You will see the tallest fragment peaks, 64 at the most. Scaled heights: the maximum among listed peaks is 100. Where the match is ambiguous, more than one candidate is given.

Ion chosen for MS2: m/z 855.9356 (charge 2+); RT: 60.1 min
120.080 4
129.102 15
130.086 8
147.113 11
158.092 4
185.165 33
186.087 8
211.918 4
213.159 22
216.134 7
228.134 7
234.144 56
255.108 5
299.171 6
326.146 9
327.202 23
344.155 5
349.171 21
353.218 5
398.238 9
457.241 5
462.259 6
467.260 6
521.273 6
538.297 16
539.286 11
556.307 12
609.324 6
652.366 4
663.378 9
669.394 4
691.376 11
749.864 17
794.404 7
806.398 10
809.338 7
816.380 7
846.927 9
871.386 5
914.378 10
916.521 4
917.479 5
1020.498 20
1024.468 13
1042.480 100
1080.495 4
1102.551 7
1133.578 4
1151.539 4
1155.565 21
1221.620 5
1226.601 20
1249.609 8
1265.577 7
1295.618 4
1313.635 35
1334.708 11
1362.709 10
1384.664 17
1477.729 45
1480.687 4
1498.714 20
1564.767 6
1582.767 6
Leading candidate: VLNASAIPEGQFIDSK plus a sodium ion in place of a proton (+21.982 Da), site not determined (0.90)
Neutral mass: 1709.857 Da
Marked peaks: 1042.480 is y9 | 234.144 is y2 | 1477.729 is b14 | 1313.635 is y12 | 185.165 is a2 | 327.202 is b3 | 213.159 is b2 | 349.171 is y3 | 1155.565 is y10 | 1498.714 is y14 | 1226.601 is y11 | 749.864 is y14 2+ | 1384.664 is y13 | 538.297 is b6-H2O | 129.102 is y1-H2O | 1024.468 is y9-H2O | 556.307 is b6 | 539.286 is b6-NH3 | 147.113 is y1 | 1334.708 is a13 | 1362.709 is b13 | 806.398 is y15 2+ | 846.927 is prec-H2O 2+ | 398.238 is b4 | 1249.609 is b12 | 186.087 is NA internal | 130.086 is y1-NH3 | 228.134 is LN internal | 216.134 is y2-H2O | 1102.551 is b11 | 794.404 is y7 | 462.259 is y4 | 467.260 is b5-H2O | 1564.767 is b15 | 299.171 is LNA internal | 609.324 is y5 | 917.479 is b9 | 344.155 is NASA internal | 1221.620 is a12 | 652.366 is b7-NH3 | 669.394 is b7 | 120.080 is imm(F) | 1295.618 is y12-H2O | 158.092 is NA-CO internal

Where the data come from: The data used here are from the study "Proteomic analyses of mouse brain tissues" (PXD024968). Species: Mus musculus. Digestion: trypsin. Acquired on Q Exactive HF with HCD.